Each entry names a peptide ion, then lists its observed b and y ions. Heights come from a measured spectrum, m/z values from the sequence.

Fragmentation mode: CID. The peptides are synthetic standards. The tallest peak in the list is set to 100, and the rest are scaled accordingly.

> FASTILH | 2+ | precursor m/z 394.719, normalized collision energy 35
```
[156.077,3] y1,
[219.113,46] b2,
[269.161,2] y2,
[306.145,5] b3,
[382.245,3] y3,
[483.293,7] y4,
[570.325,100] y5,
[641.362,7] y6
```

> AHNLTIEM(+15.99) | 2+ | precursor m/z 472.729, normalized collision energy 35
```
[166.053,55] y1,
[209.103,3] b2,
[295.096,45] y2,
[323.146,26] b3,
[390.206,51] b7^2+,
[408.180,32] y3,
[436.230,25] b4,
[437.210,7] y7^2+,
[509.228,20] y4,
[537.278,26] b5,
[622.312,33] y5,
[650.362,62] b6,
[736.355,3] y6,
[779.405,100] b7
```

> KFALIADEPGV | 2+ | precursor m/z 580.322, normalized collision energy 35
```
[175.108,2] y2,
[272.160,98] y3,
[276.171,4] b2,
[287.192,2] b5^2+,
[347.208,3] b3,
[380.224,2] b7^2+,
[401.203,14] y4,
[444.745,13] b8^2+,
[460.292,36] b4,
[493.271,13] b9^2+,
[516.230,16] y5,
[521.782,81] b10^2+,
[573.376,93] b5,
[587.267,14] y6,
[644.413,29] b6,
[700.351,26] y7,
[759.440,22] b7,
[813.435,10] y8,
[884.472,5] y9,
[888.483,100] b8,
[985.535,1] b9,
[1031.541,1] y10,
[1042.557,11] b10
```

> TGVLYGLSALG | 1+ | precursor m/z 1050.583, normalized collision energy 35
```
[517.298,2] y6,
[534.292,2] b5,
[591.314,2] b6,
[680.361,5] y7,
[704.398,13] b7,
[791.430,6] b8,
[793.445,3] y8,
[862.467,46] b9,
[975.551,100] b10
```

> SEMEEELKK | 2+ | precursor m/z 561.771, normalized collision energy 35
```
[217.082,32] b2,
[259.171,2] y4^2+,
[275.208,6] y2,
[348.122,6] b3,
[388.292,13] y3,
[453.734,100] y7^2+,
[477.165,6] b4,
[517.334,15] y4,
[518.255,16] y8^2+,
[606.208,3] b5,
[646.377,38] y5,
[735.250,8] b6,
[775.420,55] y6,
[848.334,12] b7,
[906.460,100] y7,
[976.429,4] b8
```